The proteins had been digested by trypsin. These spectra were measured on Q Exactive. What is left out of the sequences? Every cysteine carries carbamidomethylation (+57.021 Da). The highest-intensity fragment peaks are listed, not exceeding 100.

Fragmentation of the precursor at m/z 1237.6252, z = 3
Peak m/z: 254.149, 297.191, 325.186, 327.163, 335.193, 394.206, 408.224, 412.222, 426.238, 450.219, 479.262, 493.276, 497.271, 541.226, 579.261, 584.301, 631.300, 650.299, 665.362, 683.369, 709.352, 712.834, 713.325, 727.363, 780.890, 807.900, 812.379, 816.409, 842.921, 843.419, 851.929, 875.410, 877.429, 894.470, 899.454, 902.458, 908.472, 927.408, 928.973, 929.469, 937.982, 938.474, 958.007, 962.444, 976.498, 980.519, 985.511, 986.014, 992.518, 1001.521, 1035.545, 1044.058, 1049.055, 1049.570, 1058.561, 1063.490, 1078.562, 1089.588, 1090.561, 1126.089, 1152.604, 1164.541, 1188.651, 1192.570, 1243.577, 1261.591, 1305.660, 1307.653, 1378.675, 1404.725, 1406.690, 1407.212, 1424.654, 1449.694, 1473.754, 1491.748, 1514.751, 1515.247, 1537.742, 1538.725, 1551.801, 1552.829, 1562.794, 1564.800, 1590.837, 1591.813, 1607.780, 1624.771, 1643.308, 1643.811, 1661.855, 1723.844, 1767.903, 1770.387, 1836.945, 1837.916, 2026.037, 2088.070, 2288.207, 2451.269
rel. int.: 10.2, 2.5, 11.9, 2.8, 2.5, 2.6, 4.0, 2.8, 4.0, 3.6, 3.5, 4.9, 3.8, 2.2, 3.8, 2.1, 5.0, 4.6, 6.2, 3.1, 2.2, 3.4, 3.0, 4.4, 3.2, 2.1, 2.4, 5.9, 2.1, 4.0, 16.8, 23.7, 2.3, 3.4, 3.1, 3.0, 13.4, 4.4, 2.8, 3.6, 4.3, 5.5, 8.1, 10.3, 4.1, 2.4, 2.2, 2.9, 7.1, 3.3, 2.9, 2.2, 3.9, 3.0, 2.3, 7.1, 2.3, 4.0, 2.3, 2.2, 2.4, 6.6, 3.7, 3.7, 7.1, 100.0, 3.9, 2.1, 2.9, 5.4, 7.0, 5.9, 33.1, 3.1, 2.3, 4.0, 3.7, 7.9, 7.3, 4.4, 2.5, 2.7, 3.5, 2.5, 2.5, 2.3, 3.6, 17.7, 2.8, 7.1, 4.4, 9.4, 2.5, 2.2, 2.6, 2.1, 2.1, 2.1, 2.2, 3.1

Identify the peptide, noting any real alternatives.
ATPGVASVSEPRPSPNGQAAIVSLYPTTSPQAEDTSK
Est. probability: 99%

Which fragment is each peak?
335.193 [y3], 450.219 [y4], 579.261 [y5], 650.299 [y6], 875.410 [y8], 962.444 [y9], 1063.490 [y10], 1164.541 [y11], 1261.591 [y12], 631.300 [y12(2+)], 1424.654 [y13], 712.834 [y13(2+)], 1537.742 [y14], 1624.771 [y15], 1723.844 [y16], 1836.945 [y17], 1406.690 [y27(2+)], 1514.751 [y29(2+)], 1607.780 [y31(2+)], 1643.308 [y32(2+)], 327.163 [b4], 426.238 [b5], 497.271 [b6], 584.301 [b7], 683.369 [b8], 899.454 [b10], 1152.604 [b12], 902.458 [b19(2+)], 937.982 [b20(2+)], 1044.058 [b22(2+)], 1243.577 [y12-H2O], 408.224 [b5-H2O], 479.262 [b6-H2O], 665.362 [b8-H2O], 928.973 [b20-H2O(2+)], 929.469 [b20-NH3(2+)], 985.511 [b21-H2O(2+)], 986.014 [b21-NH3(2+)], 1035.545 [b22-NH3(2+)], 1078.562 [b23-H2O(2+)], 254.149 [PGV internal], 325.186 [PGVA internal], 412.222 [PGVAS internal], 541.226 [PQAED internal], 1515.247 [y29(2+) 13C], 1643.811 [y32(2+) 13C]

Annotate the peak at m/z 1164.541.
The peak at m/z 1164.541 is assigned to y11, which represents the last 11 residues (TTSPQAEDTSK), charge 1+.

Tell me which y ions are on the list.
y3, y4, y5, y6, y8, y9, y10, y11, y12, y13, y14, y15, y16, y17, y27, y29, y31 and y32.

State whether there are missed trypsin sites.
No missed cleavages.